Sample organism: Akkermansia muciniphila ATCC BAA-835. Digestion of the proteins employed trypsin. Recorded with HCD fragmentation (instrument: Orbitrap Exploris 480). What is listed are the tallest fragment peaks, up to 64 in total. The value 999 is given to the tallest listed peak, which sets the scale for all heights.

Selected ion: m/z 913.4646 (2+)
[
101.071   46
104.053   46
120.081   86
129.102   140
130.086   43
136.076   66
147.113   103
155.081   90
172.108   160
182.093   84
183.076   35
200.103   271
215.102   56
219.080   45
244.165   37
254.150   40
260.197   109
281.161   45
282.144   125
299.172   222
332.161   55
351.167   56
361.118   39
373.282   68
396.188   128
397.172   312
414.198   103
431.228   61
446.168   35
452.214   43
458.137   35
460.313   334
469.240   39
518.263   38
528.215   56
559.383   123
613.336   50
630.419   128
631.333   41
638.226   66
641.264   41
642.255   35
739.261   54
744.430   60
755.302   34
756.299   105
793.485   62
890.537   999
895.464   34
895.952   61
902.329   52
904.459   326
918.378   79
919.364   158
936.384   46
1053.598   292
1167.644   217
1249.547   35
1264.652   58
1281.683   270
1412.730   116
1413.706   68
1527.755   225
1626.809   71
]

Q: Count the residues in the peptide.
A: The peptide has 16 residues.

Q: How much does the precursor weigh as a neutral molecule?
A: Mass (neutral) 1824.915 Da, computed as (m/z − 1.00728) × 2.

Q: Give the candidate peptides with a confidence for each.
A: {"QAVDMNNYPYAVSLLK": "99%"}

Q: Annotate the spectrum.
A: a1 = 101.07, M immonium = 104.05, y1-H2O = 129.10, y1-NH3 = 130.09, Y immonium = 136.08, y1 = 147.11, a2 = 172.11, b2-H2O = 182.09, b2-NH3 = 183.08, b2 = 200.10, VD internal = 215.10, y2 = 260.20, b3-H2O = 281.16, b3-NH3 = 282.14, b3 = 299.17, PYA internal = 332.16, DMN internal = 361.12, y3 = 373.28, b4-H2O = 396.19, b4-NH3 = 397.17, b4 = 414.20, PYAV internal = 431.23, y4 = 460.31, PYAVS internal = 518.26, b5-NH3 = 528.22, y5 = 559.38, y6 = 630.42, b6-H2O = 641.26, b6-NH3 = 642.26, b7-NH3 = 756.30, y7 = 793.49, y8 = 890.54, precursor-H2O^2 = 904.46, b8-H2O = 918.38, b8-NH3 = 919.36, b8 = 936.38, y9 = 1053.60, y10 = 1167.64, y11-NH3 = 1264.65, y11 = 1281.68, y12 = 1412.73, y13 = 1527.76, y14 = 1626.81